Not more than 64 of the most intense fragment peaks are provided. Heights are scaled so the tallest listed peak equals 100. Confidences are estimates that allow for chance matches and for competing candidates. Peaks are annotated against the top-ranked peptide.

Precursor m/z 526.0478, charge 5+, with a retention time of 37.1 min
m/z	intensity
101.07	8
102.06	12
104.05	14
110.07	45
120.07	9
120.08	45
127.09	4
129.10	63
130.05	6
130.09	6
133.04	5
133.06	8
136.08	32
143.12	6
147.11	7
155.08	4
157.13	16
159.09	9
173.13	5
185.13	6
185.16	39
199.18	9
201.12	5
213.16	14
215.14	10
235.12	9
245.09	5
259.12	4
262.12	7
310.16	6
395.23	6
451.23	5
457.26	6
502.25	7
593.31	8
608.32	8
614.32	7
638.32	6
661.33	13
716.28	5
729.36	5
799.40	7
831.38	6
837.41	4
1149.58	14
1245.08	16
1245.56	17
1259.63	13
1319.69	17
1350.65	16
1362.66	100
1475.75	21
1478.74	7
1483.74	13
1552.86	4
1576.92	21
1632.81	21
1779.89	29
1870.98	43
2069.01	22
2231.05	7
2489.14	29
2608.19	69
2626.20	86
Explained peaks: 147.11: y1, 395.23: y3, 310.16: y5²⁺, 1350.65: y13, 1478.74: y14, 1632.81: y16, 1779.89: y17, 661.33: y19³⁺, 2069.01: y20, 2489.14: y23, 1245.08: y23²⁺, 235.12: b2, 716.28: b6, 129.10: y1-H2O, 130.09: y1-NH3, 638.32: y12-H2O²⁺, 2626.20: prec, 262.12: internal GFG, 102.06: immonium E, 104.05: immonium M, 110.07: immonium H, 120.08: immonium F, 133.04: immonium C(cam), 136.08: immonium Y
Ranked matches:
1. HPC(cam)YSAMFGPKGFGRGGAESHTFK, probability 0.99
Modifications: carbamidomethylation on C3
Theoretical neutral mass: 2625.2005 Da
Mass error: +0.8 ppm
Intensity explained: 47%
Bond coverage: 12 of 23
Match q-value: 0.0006
Protein's organism: Mus musculus
Order not shown by the fragments: C3-Y4, G9-P10, G12-E19, S20-H21, T22-F23

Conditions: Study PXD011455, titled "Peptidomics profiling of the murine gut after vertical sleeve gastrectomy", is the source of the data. The specimen is from Mus musculus. Experimental condition: extract: 80% acetonitrile supernatant, HLB solid phase extraction, reduced and alkylated peptides. Undigested sample; no protease applied. Mass spectrometer: Q Exactive.